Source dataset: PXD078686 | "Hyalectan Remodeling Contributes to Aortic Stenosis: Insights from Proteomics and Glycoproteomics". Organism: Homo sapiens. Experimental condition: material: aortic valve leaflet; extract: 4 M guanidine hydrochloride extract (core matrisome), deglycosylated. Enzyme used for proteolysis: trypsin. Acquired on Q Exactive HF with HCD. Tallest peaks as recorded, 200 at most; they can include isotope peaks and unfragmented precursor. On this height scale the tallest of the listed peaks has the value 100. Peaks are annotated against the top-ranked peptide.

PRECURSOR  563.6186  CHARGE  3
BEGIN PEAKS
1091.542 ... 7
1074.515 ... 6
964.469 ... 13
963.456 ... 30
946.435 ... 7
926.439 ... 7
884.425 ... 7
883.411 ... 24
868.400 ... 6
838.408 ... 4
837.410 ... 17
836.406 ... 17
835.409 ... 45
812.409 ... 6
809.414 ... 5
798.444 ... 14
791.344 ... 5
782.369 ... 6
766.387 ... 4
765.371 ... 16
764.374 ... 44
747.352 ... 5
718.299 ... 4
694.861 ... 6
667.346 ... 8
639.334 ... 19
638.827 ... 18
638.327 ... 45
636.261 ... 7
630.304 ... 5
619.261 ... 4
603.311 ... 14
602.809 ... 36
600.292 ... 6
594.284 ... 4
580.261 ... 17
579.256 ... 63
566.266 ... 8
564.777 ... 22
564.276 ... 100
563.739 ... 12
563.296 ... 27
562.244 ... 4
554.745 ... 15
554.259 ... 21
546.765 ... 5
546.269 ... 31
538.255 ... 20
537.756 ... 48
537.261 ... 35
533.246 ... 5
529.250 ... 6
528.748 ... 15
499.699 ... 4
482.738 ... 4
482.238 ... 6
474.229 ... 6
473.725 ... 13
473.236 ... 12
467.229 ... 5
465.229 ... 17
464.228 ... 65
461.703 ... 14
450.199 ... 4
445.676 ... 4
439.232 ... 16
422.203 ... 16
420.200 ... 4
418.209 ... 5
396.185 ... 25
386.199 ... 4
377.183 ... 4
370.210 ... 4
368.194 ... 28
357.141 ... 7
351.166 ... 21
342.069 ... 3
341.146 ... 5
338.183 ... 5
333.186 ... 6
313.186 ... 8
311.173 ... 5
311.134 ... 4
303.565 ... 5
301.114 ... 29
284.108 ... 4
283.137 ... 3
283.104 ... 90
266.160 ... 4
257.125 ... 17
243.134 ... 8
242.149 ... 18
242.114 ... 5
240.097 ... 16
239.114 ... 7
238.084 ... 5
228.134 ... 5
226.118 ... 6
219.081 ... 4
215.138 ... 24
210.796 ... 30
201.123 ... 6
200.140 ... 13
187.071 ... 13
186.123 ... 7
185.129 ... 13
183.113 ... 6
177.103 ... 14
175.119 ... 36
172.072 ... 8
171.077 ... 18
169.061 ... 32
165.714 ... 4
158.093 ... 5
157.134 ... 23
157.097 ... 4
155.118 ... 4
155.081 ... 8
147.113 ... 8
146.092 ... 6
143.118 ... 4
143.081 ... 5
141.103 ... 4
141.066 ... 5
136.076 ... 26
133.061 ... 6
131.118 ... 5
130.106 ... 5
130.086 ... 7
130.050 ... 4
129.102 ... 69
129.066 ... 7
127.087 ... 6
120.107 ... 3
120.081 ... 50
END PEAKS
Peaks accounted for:
mz,ion
175.119,y(1) +R
333.186,y(3) +SA
464.228,y(4) +M
579.256,y(5) +N[Deamidated]
764.374,y(7) +GK
835.409,y(8) +A
418.209,y(8)++
963.456,y(9) +Q
482.238,y(9)++
546.269,y(10)++ +Q
602.809,y(11)++ +I
638.327,y(12)++ +A
694.861,y(13)++ +L
187.071,b(2) +EG
301.114,b(3) +N
158.093,y(1)-NH3
747.352,y(7)-NH3
946.435,y(9)-NH3
473.236,y(9)-H2O++
473.725,y(9)-NH3++
537.261,y(10)-H2O++
537.756,y(10)-NH3++
169.061,b(2)-H2O
283.104,b(3)-H2O
396.185,b(4)-H2O
467.229,b(5)-H2O
837.410,b(8)-NH3
129.066,int AG
157.134,int LA-CO
172.072,int GN
185.129,int LA
186.123,int GK
200.140,int NL-CO
219.081,int MS
228.134,int NL
242.149,int IQ
257.125,int QQ
313.186,int AIQ
370.210,int IQQ
284.108,b(3)-H2O isotope
465.229,y(4) isotope
474.229,y(9)-NH3++ isotope
482.738,y(9)++ isotope
538.255,y(10)-NH3++ isotope
580.261,y(5) isotope
603.311,y(11)++ isotope
638.827,y(12)++ isotope
639.334,y(12)++ 2nd isotope
765.371,y(7) isotope
836.406,y(8) isotope
838.408,b(8)-NH3 isotope
Best candidate: EGNLAIQQAGKN[Deamidated]MSAR
Match probability: 99%
Also possible: none in contention
Modified residues: deamidation on N12
Theoretical neutral mass: 1687.8312 Da
Explained intensity: 53%
Cleavages seen: 12 of 15
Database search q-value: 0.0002
Source protein: Procollagen C-endopeptidase enhancer 2 (PCOLCE2, Q9UKZ9)